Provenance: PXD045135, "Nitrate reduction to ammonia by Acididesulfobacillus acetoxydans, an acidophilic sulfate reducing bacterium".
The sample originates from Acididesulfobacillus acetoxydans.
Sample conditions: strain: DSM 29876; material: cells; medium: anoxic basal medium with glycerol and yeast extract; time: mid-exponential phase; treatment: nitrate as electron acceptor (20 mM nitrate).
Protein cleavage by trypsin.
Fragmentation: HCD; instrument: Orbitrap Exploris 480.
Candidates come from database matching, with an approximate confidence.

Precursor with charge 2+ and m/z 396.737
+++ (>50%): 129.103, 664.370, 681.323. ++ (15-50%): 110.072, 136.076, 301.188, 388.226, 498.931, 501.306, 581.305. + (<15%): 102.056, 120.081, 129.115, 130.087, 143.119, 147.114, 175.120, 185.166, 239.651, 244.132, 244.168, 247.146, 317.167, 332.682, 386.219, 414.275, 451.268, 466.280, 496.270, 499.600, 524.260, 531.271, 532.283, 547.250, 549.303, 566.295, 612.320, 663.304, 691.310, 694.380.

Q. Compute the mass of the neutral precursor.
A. Evaluating 2 × (m/z − 1.00728) gives 791.459 Da.

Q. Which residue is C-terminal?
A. Lysine, K.

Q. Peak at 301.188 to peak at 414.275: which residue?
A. The match is leucine or isoleucine (L/I): gap 113.087, residue mass 113.084.

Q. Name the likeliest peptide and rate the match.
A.
  KYSLGPK, 0.99

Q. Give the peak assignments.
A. [(129.103, "y1-H2O"), (130.087, "y1-NH3"), (136.076, "imm Y"), (147.114, "y1"), (244.168, "y2"), (301.188, "y3"), (332.682, "y6²⁺"), (388.226, "parent-NH3²⁺"), (414.275, "y4"), (501.306, "y5"), (532.283, "b5-NH3"), (549.303, "b5"), (664.370, "y6")]